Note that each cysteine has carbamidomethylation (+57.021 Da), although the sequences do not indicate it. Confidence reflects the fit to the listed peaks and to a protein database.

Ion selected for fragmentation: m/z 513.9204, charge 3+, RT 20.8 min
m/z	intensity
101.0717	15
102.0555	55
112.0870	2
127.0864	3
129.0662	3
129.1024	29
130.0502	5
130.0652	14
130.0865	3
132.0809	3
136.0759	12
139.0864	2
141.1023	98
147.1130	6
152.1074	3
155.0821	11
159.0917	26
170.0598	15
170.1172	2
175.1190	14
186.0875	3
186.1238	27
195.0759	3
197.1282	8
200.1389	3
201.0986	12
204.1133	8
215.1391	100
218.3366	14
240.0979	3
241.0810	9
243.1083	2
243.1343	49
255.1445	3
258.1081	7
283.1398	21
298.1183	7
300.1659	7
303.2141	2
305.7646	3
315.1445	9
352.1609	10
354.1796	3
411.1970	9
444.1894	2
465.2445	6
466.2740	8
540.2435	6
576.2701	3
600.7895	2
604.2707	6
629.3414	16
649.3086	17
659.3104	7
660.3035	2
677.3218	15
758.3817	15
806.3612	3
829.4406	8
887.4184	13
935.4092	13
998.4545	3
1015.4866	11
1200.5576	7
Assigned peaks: 101.0717 is imm. Q; 102.0555 is imm. E; 112.0870 is imm. R-NH3; 129.1024 is y1-H2O; 130.0865 is y1-NH3; 136.0759 is imm. Y; 147.1130 is y1; 215.1391 is a2; 243.1343 is b2; 283.1398 is internal-PGQ; 303.2141 is y2; 411.1970 is internal-PGQQ; 466.2740 is y3; 540.2435 is internal-PGQQE; 600.7895 is y9++; 629.3414 is y4; 649.3086 is y10++; 758.3817 is y5; 887.4184 is y6; 998.4545 is y7-NH3; 1015.4866 is y7; 1200.5576 is y9
Peptide: LEPGQQEEYYRK - 99%
Matched intensity: 50%
Bonds covered: 9 of 11
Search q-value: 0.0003
Protein: Phosphatidylcholine-sterol acyltransferase (LCAT, P04180)
Position in protein: 172-183
Species: Homo sapiens
Neutral mass: 1538.739 Da
Residues the ladder does not order: L1-E2, G4-Q5

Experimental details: This one is from Homo sapiens. The sample: material: HDL from plasma; clinical group: hemodialysis, non-diabetic. Digestion of the proteins employed trypsin. The instrument used was Q Exactive.